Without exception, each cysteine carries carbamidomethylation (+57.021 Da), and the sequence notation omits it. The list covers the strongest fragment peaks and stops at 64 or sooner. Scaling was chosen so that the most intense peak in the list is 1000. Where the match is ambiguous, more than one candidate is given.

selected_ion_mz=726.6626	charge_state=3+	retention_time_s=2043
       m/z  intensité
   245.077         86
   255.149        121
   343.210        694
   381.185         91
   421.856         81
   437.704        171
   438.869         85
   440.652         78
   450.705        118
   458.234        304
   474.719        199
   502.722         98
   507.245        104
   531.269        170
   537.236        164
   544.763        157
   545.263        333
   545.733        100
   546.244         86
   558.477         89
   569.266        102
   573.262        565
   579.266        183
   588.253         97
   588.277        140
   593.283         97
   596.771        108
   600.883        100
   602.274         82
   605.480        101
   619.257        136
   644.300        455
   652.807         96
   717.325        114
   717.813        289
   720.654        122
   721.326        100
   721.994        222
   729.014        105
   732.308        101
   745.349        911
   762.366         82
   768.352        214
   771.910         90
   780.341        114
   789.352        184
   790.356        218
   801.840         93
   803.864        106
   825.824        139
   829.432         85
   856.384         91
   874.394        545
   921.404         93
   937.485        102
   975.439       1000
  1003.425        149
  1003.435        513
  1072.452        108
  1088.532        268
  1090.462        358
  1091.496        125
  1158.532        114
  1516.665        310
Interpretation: AERPDYGWLSEETADDPAR
Confidence: high, 99%
PTMs: none | Chemical formula: C93H136N26O35 | Monoisotopic mass: 2176.9661 Da | Intensity explained: 63% | Observed mass: 2176.966 Da | Order taken from the database: A1-D5, Y6-G7, P17-R19
Explained peaks: y(3) at 343.210, y(8) 2+ at 437.704, y(4) at 458.234, b(9) 2+ at 544.763, y(10) 2+ at 545.733, b(5) at 569.266, y(5) at 573.262, b(10)-H2O 2+ at 579.266, b(10) 2+ at 588.277, y(11)-H2O 2+ at 593.283, y(11) 2+ at 602.274, internal PDYGW at 619.257, y(6) at 644.300, b(11) 2+ at 652.807, b(12) 2+ at 717.325, parent-H2O 3+ at 720.654, y(7) at 745.349, b(7) at 789.352, y(8)-H2O at 856.384, y(8) at 874.394, b(8) at 975.439, y(9) at 1003.435, y(10)-H2O at 1072.452, b(9) at 1088.532, y(10) at 1090.462, b(10)-NH3 at 1158.532, b(13)-H2O at 1516.665

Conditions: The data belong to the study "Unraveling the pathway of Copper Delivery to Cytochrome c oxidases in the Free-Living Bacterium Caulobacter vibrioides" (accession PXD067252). The biological material was derived from Caulobacter vibrioides NA1000. The study examines how Caulobacter vibrioides delivers copper to its aa3-type and cbb3-type cytochrome c oxidases, including the roles of the FixI ATPase, the PccA chaperone, CtaG and the outer membrane receptor TccA. Label-free proteomics compared whole-cell proteomes of wild type and Cu-trafficking or oxidase mutants, and of cells grown aerobically or microaerobically in PYE medium. Digestion protease: trypsin. Recorded on timsTOF Pro.